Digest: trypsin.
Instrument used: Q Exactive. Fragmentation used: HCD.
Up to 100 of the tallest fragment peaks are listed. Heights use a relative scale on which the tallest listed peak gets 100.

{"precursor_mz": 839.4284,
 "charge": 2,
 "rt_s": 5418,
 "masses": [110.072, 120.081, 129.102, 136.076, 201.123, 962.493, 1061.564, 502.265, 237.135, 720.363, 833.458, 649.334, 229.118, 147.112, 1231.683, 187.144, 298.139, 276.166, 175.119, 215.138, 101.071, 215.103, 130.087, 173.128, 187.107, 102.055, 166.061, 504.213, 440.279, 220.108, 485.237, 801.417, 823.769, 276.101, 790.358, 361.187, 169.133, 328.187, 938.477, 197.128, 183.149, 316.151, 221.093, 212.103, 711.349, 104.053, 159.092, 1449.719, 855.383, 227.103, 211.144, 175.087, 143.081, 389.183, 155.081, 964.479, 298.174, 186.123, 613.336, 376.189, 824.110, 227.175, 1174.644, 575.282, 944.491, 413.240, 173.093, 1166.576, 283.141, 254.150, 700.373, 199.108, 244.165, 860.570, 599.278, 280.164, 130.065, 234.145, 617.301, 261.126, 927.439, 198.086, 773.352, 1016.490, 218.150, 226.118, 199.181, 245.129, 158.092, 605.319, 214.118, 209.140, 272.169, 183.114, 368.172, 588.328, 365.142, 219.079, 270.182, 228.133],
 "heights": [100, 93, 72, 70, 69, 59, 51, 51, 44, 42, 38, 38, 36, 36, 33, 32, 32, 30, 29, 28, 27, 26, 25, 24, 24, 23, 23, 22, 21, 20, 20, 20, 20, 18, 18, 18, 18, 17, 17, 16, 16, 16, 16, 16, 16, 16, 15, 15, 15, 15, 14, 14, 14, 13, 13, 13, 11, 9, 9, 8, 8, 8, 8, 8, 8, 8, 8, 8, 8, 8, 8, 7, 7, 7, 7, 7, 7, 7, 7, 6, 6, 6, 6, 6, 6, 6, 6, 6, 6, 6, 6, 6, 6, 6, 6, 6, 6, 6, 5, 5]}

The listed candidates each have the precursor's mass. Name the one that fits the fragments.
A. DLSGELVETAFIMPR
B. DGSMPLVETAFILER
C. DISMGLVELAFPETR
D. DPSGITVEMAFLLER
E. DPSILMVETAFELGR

Choose C, DISMGLVELAFPETR.

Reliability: secure
Assigned peaks: E immonium (102.055), M immonium (104.053), F immonium (120.081), y1-NH3 (158.092), y1 (175.119), a2 (201.123), b2 (229.118), int. GLV (270.182), int. SMG (276.101), y2 (276.166), b3-H2O (298.139), b3 (316.151), int. ISMG (389.183), int. VELA (413.240), y4-NH3 (485.237), y4 (502.265), b5 (504.213), b6-H2O (599.278), b6 (617.301), y5 (649.334), y6 (720.363), y7 (833.458), y8-H2O (944.491), y8 (962.493), y9 (1061.564), y10 (1174.644), y11 (1231.683), y13 (1449.719)